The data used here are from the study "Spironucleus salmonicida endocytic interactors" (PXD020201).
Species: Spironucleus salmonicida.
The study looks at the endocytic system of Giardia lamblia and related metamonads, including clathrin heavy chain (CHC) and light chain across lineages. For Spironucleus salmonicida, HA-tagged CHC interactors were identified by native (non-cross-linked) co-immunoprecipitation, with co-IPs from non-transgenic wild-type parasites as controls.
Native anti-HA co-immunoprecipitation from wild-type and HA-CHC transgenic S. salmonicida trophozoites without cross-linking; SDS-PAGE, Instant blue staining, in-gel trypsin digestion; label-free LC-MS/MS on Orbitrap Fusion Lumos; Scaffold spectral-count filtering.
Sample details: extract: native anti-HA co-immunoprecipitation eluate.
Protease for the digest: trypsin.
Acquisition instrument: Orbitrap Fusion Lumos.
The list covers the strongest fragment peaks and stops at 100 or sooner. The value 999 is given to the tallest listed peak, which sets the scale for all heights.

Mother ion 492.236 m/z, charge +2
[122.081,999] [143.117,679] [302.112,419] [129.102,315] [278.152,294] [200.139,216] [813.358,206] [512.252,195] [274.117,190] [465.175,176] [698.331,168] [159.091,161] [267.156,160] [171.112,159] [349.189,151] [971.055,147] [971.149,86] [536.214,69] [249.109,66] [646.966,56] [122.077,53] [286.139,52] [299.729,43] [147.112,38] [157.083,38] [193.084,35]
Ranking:
  GLDWYAKM [almost certain, 99%]
Elemental formula: C46H66N10O12S; Bonds covered: 5 of 7; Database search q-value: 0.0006; Measured neutral mass: 982.457 Da; Order taken from the database: G1-L2, K7-M8
Fragment assignments: {"a2": 143.117, "immonium W": 159.091, "b2": 171.112, "y2": 278.152, "b3": 286.139, "y3": 349.189, "int. DWY": 465.175, "y4": 512.252, "int. DWYA": 536.214, "y5": 698.331, "y6": 813.358}